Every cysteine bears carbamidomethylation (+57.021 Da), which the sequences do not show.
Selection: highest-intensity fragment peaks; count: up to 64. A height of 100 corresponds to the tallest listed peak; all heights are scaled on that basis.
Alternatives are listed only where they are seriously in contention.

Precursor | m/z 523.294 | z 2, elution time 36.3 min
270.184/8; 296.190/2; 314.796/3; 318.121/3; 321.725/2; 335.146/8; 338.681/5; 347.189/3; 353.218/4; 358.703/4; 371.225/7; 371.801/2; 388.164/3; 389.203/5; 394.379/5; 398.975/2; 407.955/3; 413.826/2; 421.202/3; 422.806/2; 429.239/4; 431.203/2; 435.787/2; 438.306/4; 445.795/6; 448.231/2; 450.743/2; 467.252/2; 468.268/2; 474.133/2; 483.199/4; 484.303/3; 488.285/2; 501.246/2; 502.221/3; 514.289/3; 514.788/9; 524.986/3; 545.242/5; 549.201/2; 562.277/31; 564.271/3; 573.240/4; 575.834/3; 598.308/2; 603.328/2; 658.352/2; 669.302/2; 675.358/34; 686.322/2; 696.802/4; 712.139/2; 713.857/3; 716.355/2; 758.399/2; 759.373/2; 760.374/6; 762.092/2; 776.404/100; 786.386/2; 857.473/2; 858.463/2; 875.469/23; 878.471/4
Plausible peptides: {"GLVTINICR": "confident"}
PTMs: only the fixed ones
Monoisotopic mass: 1044.5750 Da
Backbone bonds with an ion: 6 of 8
Observed mass: 1044.573 Da
Peak annotations:
270.184/8 = b3+; 296.190/2 = ?; 314.796/3 = ?; 318.121/3 = y2-NH3+; 321.725/2 = ?; 335.146/8 = y2+; 338.681/5 = ?; 347.189/3 = ?; 353.218/4 = b4-H2O+; 358.703/4 = ?; 371.225/7 = b4+; 371.801/2 = ?; 388.164/3 = NIC internal; 389.203/5 = ?; 394.379/5 = ?; 398.975/2 = ?; 407.955/3 = ?; 413.826/2 = ?; 421.202/3 = ?; 422.806/2 = ?; 429.239/4 = y7-H2O++; 431.203/2 = y3-NH3+; 435.787/2 = ?; 438.306/4 = ?; 445.795/6 = ?; 448.231/2 = y3+; 450.743/2 = ?; 467.252/2 = ?; 468.268/2 = ?; 474.133/2 = ?; 483.199/4 = ?; 484.303/3 = b5+; 488.285/2 = ?; 501.246/2 = INIC internal; 502.221/3 = ?; 514.289/3 = p-H2O++; 514.788/9 = p-NH3++; 524.986/3 = ?; 545.242/5 = y4-NH3+; 549.201/2 = ?; 562.277/31 = y4+; 564.271/3 = ?; 573.240/4 = ?; 575.834/3 = ?; 598.308/2 = ?; 603.328/2 = ?; 658.352/2 = ?; 669.302/2 = ?; 675.358/34 = y5+; 686.322/2 = ?; 696.802/4 = ?; 712.139/2 = ?; 713.857/3 = ?; 716.355/2 = ?; 758.399/2 = y6-H2O+; 759.373/2 = y6-NH3+; 760.374/6 = ?; 762.092/2 = ?; 776.404/100 = y6+; 786.386/2 = ?; 857.473/2 = y7-H2O+; 858.463/2 = y7-NH3+; 875.469/23 = y7+; 878.471/4 = ?

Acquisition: The protease here was trypsin. Mass spectrometer used: maXis.